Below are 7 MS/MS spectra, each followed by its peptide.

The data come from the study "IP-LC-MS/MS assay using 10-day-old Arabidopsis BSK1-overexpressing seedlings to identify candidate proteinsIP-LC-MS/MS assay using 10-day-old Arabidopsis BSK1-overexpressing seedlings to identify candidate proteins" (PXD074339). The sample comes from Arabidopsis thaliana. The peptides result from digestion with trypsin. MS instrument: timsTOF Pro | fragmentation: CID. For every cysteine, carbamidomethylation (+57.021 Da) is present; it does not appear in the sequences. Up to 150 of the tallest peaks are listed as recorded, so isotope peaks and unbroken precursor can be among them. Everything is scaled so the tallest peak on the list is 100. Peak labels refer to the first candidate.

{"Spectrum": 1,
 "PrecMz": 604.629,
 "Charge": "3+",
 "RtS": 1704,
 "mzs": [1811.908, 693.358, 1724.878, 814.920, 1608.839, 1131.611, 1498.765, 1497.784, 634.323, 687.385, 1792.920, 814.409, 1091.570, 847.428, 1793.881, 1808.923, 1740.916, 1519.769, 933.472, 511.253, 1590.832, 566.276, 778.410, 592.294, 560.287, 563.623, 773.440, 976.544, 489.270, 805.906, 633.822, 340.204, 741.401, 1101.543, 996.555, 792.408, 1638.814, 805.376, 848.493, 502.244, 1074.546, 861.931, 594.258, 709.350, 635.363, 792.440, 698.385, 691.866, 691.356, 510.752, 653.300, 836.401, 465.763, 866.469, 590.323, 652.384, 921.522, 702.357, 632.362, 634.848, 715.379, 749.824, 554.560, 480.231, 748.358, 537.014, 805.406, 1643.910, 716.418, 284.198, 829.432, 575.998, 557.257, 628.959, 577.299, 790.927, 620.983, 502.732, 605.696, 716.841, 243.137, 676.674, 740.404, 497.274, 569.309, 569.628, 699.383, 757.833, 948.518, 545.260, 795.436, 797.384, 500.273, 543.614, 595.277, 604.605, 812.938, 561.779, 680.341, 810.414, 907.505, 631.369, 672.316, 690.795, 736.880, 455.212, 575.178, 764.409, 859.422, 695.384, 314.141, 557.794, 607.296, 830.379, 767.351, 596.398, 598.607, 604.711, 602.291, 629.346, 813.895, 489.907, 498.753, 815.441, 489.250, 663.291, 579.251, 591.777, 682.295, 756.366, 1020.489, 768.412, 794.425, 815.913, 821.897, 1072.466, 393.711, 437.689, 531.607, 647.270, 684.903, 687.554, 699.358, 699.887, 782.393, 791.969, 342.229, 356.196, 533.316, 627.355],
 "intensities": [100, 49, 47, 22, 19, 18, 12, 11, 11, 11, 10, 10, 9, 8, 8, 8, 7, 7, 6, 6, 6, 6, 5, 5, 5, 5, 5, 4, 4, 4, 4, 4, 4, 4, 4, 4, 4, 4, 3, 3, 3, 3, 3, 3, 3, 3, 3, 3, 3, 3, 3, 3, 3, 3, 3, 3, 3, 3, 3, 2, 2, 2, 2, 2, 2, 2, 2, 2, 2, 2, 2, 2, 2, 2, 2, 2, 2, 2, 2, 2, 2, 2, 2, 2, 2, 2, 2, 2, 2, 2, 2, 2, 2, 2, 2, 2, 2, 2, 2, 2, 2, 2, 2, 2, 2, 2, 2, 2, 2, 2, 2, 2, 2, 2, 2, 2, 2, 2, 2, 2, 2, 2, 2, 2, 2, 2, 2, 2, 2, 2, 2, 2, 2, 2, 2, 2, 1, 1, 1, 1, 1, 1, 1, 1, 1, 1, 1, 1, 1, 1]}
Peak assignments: b3 at 314.141, b8-H2O²⁺ at 437.689, y4 at 489.270, b9²⁺ at 510.752, y10-NH3²⁺ at 557.794, b10²⁺ at 560.287, internal PETEH at 594.258, b11²⁺ at 633.822, y11²⁺ at 634.848, b6-H2O at 663.291, y6 at 693.358, y12²⁺ at 699.358, y7 at 792.408, y14-H2O²⁺ at 805.406, y14-NH3²⁺ at 805.906, y14²⁺ at 814.409, b9 at 1020.489, b10-H2O at 1101.543, y10 at 1131.611, y13 at 1498.765, y15 at 1724.878
Candidate peptides:
1) SPETEHPNKVFGWGAR	90%
Species: Arabidopsis thaliana

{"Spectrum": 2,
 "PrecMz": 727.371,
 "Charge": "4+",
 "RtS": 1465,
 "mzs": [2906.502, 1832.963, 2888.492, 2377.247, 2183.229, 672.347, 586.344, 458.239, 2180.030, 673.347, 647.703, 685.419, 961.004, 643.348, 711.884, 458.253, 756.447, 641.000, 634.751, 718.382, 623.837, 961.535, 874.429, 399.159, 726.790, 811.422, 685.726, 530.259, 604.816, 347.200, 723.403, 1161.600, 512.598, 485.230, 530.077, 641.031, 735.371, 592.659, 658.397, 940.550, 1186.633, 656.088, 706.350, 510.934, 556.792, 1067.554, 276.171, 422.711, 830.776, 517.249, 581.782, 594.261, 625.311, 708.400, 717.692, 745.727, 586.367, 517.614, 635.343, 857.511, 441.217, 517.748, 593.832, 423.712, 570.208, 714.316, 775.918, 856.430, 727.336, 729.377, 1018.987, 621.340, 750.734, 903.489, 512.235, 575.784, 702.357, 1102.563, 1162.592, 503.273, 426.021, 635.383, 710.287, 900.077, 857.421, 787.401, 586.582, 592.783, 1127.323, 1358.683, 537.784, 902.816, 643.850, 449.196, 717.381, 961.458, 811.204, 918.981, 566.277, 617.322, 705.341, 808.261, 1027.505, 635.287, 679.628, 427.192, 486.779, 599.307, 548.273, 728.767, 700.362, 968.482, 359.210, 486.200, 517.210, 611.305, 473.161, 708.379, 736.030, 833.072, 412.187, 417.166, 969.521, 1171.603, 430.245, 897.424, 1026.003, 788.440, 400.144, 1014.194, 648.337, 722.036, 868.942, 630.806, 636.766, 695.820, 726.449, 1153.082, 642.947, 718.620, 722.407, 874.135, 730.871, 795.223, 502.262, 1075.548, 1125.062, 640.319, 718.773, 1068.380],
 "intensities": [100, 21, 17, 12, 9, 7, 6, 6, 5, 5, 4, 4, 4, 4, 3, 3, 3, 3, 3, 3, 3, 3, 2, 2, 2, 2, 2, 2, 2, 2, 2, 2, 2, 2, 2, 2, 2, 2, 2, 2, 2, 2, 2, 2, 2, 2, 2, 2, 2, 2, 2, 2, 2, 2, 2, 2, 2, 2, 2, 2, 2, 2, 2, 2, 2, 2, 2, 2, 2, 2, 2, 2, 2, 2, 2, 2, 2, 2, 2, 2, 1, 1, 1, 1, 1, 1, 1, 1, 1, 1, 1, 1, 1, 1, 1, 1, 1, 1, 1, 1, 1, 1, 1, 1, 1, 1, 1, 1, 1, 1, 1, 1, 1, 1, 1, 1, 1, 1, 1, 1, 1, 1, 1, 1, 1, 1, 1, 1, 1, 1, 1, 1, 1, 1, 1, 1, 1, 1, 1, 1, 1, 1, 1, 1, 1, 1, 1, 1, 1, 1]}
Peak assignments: b4-H2O at 399.159, b4 at 417.166, y4-NH3 at 441.217, y4 at 458.239, a5 at 502.262, b5-H2O at 512.235, y14³⁺ at 517.614, b5 at 530.259, b10²⁺ at 537.784, y5 at 586.344, y12²⁺ at 643.348, y12²⁺ M+1 at 643.850, y6 at 685.419, y13²⁺ at 711.884, b20³⁺ at 717.692, y7 at 756.447, y14²⁺ at 775.918, b7 at 787.401, y23³⁺ at 830.776, b8-H2O at 856.430, b8 at 874.429, y25³⁺ at 902.816, b18²⁺ at 968.482, b21-H2O²⁺ at 1102.563, b11 at 1171.603, y11 at 1186.633, y17 at 1832.963, y22 at 2377.247, p at 2906.502
Candidate peptides:
1) EASELKESLSPGQQHVSQNTAVKPEGR	90%

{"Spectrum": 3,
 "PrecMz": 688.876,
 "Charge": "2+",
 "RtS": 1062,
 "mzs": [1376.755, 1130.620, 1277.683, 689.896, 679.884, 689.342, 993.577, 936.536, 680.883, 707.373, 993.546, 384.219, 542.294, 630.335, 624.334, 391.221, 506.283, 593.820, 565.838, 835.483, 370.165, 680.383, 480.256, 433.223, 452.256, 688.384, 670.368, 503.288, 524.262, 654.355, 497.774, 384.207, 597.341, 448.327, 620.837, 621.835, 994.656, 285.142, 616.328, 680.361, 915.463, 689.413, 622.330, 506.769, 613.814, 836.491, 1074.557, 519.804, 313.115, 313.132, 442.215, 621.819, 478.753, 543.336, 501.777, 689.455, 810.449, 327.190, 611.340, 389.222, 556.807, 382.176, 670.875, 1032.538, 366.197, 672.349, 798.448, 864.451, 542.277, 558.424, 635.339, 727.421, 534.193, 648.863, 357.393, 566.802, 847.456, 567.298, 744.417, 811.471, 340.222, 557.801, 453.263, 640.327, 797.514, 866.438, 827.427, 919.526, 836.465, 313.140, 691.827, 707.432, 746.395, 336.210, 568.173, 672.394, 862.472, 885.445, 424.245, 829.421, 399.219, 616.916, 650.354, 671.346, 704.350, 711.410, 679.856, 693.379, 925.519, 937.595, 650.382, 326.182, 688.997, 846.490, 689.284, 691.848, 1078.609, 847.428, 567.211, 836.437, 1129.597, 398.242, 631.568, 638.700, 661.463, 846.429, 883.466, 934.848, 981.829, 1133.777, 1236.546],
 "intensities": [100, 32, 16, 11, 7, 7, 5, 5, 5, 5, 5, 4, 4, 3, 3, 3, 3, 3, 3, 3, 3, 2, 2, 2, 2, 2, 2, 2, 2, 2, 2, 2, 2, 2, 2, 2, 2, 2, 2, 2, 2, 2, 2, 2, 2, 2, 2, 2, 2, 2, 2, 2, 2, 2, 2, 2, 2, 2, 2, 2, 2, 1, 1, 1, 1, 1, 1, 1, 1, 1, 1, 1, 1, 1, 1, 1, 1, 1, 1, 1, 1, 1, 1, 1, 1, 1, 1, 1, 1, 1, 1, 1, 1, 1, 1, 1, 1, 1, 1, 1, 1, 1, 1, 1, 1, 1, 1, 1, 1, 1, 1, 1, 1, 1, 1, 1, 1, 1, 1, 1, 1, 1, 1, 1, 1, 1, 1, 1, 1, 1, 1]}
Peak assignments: b3-H2O at 366.197, b3 at 384.207, y4 at 452.256, y4 M+1 at 453.263, b5-H2O at 524.262, b5 at 542.277, y11-H2O²⁺ at 556.807, y12-H2O²⁺ at 630.335, y6 at 650.354, b6 at 670.368, p-H2O²⁺ at 679.884, p-NH3²⁺ at 680.361, p-H2O²⁺ M+1 at 680.383, y7 at 707.373, y8 at 835.483, y8 M+1 at 836.491, y9 at 936.536, y10 at 993.546, b11 at 1129.597, y11 at 1130.620, y12 at 1277.683, p at 1376.755
Candidate peptides:
1) VFHGTKGPTFGTK	90%

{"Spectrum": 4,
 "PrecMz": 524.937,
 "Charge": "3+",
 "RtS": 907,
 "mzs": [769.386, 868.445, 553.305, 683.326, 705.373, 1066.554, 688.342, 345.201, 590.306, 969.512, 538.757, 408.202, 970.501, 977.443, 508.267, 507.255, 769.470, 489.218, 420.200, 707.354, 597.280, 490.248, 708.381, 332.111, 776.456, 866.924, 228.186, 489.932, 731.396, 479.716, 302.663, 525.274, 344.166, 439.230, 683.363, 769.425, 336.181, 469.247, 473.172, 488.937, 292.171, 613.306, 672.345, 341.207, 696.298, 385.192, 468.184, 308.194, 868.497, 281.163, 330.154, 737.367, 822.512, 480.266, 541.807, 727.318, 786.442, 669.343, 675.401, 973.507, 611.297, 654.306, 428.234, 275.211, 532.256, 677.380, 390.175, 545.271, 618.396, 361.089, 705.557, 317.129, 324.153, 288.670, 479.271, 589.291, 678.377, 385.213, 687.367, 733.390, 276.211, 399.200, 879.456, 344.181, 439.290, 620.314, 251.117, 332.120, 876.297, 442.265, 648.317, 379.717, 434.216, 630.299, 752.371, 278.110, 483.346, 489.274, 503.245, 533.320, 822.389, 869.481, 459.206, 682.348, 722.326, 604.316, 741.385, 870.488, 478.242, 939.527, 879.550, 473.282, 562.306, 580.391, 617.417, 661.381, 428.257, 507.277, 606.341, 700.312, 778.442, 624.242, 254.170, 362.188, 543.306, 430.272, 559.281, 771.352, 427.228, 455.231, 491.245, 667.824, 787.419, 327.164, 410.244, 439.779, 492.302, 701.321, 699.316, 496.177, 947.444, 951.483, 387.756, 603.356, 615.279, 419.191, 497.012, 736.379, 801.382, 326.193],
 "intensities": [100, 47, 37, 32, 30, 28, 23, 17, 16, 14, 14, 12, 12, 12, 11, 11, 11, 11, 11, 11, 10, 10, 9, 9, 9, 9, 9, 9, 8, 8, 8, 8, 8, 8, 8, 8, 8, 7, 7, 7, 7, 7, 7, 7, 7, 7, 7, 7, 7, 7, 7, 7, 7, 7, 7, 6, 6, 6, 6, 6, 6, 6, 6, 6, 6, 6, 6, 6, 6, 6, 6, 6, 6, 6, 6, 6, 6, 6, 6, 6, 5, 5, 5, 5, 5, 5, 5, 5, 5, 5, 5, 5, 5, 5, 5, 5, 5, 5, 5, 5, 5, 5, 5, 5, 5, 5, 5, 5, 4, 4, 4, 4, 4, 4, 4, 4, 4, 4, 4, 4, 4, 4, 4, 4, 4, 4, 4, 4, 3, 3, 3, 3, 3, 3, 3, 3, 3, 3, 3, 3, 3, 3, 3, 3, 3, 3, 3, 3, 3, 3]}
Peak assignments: y2 at 275.211, b5²⁺ at 302.663, b3-NH3 at 327.164, internal SED at 332.111, b6-H2O²⁺ at 344.181, y6²⁺ at 385.192, internal PTVS at 385.213, a4 at 479.271, b4 at 507.255, y4 at 553.305, b5 at 604.316, y11²⁺ at 672.345, y5 at 682.348, b6-H2O at 687.367, b6-NH3 at 688.342, b6 at 705.373, y12²⁺ at 736.379, y6 at 769.386, b7-NH3 at 787.419, y7 at 868.445, y8-H2O at 951.483, y8 at 969.512, y9 at 1066.554
Candidate peptides:
1) TKNYPTVSEDYKK	99%
Species: Arabidopsis thaliana

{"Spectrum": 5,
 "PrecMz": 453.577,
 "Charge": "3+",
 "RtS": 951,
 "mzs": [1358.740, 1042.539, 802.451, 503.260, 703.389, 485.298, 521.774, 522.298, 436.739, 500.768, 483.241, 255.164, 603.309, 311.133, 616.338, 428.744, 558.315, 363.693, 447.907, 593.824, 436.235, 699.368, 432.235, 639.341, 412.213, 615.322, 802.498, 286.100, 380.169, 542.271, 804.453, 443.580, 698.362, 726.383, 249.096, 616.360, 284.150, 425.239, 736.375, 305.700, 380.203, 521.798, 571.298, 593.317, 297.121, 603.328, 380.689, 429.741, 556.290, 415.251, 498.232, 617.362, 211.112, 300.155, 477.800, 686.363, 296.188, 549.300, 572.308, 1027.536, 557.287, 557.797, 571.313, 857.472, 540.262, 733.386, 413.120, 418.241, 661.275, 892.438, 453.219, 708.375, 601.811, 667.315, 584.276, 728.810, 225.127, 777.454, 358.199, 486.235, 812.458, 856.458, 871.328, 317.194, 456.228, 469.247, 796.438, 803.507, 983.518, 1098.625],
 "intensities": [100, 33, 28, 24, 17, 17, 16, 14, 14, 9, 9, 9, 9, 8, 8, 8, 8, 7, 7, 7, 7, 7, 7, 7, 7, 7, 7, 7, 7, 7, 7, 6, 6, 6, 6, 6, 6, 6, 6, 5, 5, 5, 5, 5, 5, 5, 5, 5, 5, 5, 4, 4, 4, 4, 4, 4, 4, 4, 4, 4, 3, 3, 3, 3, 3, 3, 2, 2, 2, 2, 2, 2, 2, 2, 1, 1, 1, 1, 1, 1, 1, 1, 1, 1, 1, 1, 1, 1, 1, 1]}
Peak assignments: b2-NH3 at 296.188, y6-NH3²⁺ at 300.155, y3 at 317.194, b7²⁺ at 428.744, p-NH3³⁺ at 447.907, y5-NH3 at 486.235, y5 at 503.260, b9²⁺ at 521.774, b4-NH3 at 540.262, y11²⁺ at 601.811, y6 at 616.338, y7-NH3 at 686.363, y7 at 703.389, y8 at 802.451, b7 at 856.458, b9 at 1042.539
Candidate peptides:
1) RREDVSIADAAR	90%

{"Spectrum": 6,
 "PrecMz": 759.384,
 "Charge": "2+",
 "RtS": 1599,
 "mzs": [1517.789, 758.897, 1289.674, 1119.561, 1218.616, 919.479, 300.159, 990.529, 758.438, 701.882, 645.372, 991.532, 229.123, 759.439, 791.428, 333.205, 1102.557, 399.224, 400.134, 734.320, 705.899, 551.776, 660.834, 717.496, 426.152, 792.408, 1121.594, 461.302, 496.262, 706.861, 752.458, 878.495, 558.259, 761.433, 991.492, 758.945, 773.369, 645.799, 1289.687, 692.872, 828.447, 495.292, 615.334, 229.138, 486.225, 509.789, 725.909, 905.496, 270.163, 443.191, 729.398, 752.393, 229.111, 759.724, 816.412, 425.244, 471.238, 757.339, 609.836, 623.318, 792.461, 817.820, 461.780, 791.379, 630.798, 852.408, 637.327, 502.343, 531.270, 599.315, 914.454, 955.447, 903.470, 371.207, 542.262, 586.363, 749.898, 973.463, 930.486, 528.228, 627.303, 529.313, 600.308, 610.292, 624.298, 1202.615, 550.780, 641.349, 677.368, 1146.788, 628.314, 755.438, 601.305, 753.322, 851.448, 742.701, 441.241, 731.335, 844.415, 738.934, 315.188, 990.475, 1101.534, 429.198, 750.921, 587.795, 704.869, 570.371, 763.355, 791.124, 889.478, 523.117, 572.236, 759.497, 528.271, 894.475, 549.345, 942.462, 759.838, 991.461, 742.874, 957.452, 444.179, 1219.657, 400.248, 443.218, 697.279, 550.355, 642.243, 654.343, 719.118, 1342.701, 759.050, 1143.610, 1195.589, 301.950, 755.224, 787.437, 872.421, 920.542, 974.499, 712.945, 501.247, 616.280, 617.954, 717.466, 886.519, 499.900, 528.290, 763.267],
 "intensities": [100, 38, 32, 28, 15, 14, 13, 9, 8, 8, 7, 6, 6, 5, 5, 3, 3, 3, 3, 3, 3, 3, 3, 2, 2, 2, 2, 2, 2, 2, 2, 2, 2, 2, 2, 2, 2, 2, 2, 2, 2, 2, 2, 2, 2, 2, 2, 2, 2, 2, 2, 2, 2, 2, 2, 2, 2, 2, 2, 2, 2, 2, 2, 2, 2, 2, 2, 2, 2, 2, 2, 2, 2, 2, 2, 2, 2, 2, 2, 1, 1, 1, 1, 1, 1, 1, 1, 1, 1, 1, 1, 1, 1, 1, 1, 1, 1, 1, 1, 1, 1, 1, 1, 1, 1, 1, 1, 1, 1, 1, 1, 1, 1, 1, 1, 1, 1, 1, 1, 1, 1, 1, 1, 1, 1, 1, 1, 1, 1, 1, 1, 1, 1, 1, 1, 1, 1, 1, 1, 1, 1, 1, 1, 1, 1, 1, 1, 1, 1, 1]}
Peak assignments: b2 at 229.123, b3 at 300.159, y2-H2O at 315.188, b4 at 399.224, internal EAQN at 443.191, y3 at 461.302, b5 at 528.271, y9-NH3²⁺ at 551.776, b6 at 599.315, y5 at 677.368, y12-H2O²⁺ at 692.872, y12²⁺ at 701.882, y6 at 791.428, y7 at 919.479, y8-NH3 at 973.463, y8 at 990.529, y8 M+1 at 991.532, y9-H2O at 1101.534, y9 at 1119.561, y10 at 1218.616, y11 at 1289.674, p at 1517.789
Candidate peptides:
1) DIAVEAQNESKWK	90%

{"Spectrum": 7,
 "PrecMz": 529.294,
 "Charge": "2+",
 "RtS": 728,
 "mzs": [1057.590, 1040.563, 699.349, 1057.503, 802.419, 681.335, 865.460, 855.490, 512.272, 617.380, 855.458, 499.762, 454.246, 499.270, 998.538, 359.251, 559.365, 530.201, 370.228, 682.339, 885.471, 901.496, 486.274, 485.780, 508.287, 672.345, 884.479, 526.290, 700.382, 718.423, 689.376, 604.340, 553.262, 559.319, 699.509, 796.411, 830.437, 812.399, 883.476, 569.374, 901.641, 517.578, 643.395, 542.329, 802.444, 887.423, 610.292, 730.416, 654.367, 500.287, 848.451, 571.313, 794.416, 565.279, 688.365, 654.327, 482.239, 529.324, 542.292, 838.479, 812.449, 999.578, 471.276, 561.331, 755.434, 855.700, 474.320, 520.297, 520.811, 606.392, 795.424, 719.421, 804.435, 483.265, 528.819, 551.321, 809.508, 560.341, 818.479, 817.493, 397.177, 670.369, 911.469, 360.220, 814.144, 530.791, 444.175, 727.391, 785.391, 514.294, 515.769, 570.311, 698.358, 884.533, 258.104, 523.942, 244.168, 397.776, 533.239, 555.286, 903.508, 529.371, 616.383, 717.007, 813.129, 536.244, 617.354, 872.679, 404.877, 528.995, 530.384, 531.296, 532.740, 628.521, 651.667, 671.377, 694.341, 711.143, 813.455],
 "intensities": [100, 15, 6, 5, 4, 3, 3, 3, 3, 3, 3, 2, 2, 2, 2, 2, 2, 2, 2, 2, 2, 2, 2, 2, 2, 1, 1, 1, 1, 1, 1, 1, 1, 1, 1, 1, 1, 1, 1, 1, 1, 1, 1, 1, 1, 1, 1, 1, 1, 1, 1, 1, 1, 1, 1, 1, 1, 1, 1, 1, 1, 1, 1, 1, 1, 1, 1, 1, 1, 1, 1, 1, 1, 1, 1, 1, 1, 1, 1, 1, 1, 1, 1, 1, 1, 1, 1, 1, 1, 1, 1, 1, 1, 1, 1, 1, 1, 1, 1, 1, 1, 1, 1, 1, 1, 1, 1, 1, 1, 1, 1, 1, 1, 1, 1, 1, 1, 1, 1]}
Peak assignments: y3 at 359.251, b3 at 370.228, a4 at 471.276, b4-NH3 at 482.239, b4 at 499.270, p-H2O²⁺ at 520.297, y5 at 559.319, b5 at 570.311, y6-H2O at 670.369, y6-H2O M+1 at 671.377, b6-H2O at 681.335, b6-H2O M+1 at 682.339, y6 at 688.365, b6 at 699.349, y7-NH3 at 785.391, b7-H2O at 794.416, b7-H2O M+1 at 795.424, y7 at 802.419, b7 at 812.449, b7 M+1 at 813.455, b8-H2O at 865.460, b8 at 883.476, y8 at 901.496, p at 1057.590
Candidate peptides:
1) RVNEAELAR	90%